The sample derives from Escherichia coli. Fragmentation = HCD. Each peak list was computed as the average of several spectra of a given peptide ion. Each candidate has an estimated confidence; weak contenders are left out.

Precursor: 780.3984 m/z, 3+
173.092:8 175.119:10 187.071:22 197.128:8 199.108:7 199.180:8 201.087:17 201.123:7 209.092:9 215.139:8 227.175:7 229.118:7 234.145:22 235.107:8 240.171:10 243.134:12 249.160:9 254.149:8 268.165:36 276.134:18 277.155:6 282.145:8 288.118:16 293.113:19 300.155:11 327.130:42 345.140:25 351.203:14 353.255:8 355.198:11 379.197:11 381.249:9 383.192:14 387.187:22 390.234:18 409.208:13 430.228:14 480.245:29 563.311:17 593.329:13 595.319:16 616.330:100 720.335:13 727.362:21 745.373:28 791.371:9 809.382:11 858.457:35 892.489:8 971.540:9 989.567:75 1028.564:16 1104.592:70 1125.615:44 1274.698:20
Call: EAVFQYALYEPGLLEPEGVSK (prob. 99%)
Share of listed intensity explained: 43%
Protein: Pyridoxal phosphate phosphatase YigL (yigL, P27848)
Taxon: Escherichia coli
Residues whose order the peaks leave open: E1-A2, F4-A7, L8-E10, P16-E17, G18-V19, S20-K21
Matched peaks:
- a2, 173.092
- b2, 201.087
- y2, 234.145
- internal-PGL, 268.165
- b3-18, 282.145
- b3, 300.155
- internal-PGLL, 381.249
- internal-PEGV, 383.192
- y4, 390.234
- y11^2+, 563.311
- y6, 616.330
- b6-18, 720.335
- y7-18, 727.362
- y7, 745.373
- b7-18, 791.371
- b7, 809.382
- y8, 858.457
- y9, 971.540
- y10, 1028.564
- y11, 1125.615